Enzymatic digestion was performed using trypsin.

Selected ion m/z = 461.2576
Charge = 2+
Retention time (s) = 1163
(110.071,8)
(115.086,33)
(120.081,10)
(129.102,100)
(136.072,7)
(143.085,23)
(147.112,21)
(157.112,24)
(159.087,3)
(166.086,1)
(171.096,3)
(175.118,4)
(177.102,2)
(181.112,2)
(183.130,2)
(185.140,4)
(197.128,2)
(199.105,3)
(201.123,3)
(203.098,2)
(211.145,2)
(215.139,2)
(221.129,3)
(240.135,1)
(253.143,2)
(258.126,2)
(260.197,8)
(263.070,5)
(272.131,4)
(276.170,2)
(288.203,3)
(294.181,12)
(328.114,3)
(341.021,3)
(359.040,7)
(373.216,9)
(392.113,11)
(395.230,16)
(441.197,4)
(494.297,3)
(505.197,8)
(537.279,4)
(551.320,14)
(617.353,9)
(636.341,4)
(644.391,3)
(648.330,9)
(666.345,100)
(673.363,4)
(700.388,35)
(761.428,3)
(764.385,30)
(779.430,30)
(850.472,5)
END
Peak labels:
147.112	y1
294.181	y2
395.230	y3
494.297	y4
551.320	y5
666.345	y6
779.430	y7
850.472	y8
129.102	y1-H2O
276.170	y2-H2O
648.330	y6-H2O
115.086	a2
201.123	int(VT)
120.081	Imm-F
Peptide: AAIN[+0.9840]GVTFK, 99%
Theoretical neutral mass: 920.4967 Da | Cleavages seen: 8 of 8 | Residues whose order the peaks leave open: none